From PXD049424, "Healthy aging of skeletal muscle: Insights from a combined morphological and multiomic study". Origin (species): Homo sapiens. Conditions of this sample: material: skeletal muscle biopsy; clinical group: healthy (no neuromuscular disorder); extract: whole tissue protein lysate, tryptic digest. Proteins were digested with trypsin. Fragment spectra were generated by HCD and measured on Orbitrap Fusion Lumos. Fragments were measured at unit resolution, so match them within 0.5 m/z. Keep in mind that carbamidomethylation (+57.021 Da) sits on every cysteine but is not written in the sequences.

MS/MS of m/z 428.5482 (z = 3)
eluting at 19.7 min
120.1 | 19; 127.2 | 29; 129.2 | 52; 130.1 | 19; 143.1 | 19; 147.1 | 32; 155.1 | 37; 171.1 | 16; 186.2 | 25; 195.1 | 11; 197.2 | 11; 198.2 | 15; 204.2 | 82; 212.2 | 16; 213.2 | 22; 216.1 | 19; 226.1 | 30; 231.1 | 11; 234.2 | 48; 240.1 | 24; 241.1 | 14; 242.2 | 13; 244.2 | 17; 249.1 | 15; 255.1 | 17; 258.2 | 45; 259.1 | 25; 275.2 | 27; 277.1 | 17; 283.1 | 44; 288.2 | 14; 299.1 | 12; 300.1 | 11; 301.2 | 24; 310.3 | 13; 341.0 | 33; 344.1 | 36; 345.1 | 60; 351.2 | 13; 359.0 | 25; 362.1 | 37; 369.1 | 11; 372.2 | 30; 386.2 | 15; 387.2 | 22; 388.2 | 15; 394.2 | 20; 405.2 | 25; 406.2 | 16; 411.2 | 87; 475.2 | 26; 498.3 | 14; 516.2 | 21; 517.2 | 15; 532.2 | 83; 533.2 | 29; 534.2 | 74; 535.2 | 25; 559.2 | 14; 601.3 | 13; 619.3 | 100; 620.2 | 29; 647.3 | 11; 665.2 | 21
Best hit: KEFEMSGLQSK, probability 99%
Modified residues: none; Elemental formula: C55H90N14O19S; Bond coverage: 8 of 10; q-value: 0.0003; Species: Homo sapiens
Assignments:
120.1 | 19 [immonium F]; 127.2 | 29 [unknown]; 129.2 | 52 [unknown]; 130.1 | 19 [unknown]; 143.1 | 19 [unknown]; 147.1 | 32 [y1]; 155.1 | 37 [unknown]; 171.1 | 16 [unknown]; 186.2 | 25 [unknown]; 195.1 | 11 [unknown]; 197.2 | 11 [unknown]; 198.2 | 15 [unknown]; 204.2 | 82 [unknown]; 212.2 | 16 [unknown]; 213.2 | 22 [unknown]; 216.1 | 19 [y2-H2O]; 226.1 | 30 [unknown]; 231.1 | 11 [unknown]; 234.2 | 48 [y2]; 240.1 | 24 [b2-H2O]; 241.1 | 14 [unknown]; 242.2 | 13 [unknown]; 244.2 | 17 [unknown]; 249.1 | 15 [unknown]; 255.1 | 17 [unknown]; 258.2 | 45 [b2]; 259.1 | 25 [unknown]; 275.2 | 27 [unknown]; 277.1 | 17 [unknown]; 283.1 | 44 [unknown]; 288.2 | 14 [unknown]; 299.1 | 12 [unknown]; 300.1 | 11 [unknown]; 301.2 | 24 [unknown]; 310.3 | 13 [y6++]; 341.0 | 33 [unknown]; 344.1 | 36 [unknown]; 345.1 | 60 [unknown]; 351.2 | 13 [unknown]; 359.0 | 25 [unknown]; 362.1 | 37 [y3]; 369.1 | 11 [unknown]; 372.2 | 30 [unknown]; 386.2 | 15 [unknown]; 387.2 | 22 [b3-H2O]; 388.2 | 15 [unknown]; 394.2 | 20 [unknown]; 405.2 | 25 [b3 or b7++]; 406.2 | 16 [unknown]; 411.2 | 87 [unknown]; 475.2 | 26 [y4]; 498.3 | 14 [unknown]; 516.2 | 21 [b4-H2O]; 517.2 | 15 [unknown]; 532.2 | 83 [y5]; 533.2 | 29 [y5 13C]; 534.2 | 74 [b4]; 535.2 | 25 [b4 13C]; 559.2 | 14 [unknown]; 601.3 | 13 [unknown]; 619.3 | 100 [y6]; 620.2 | 29 [y6 13C]; 647.3 | 11 [b5-H2O]; 665.2 | 21 [b5]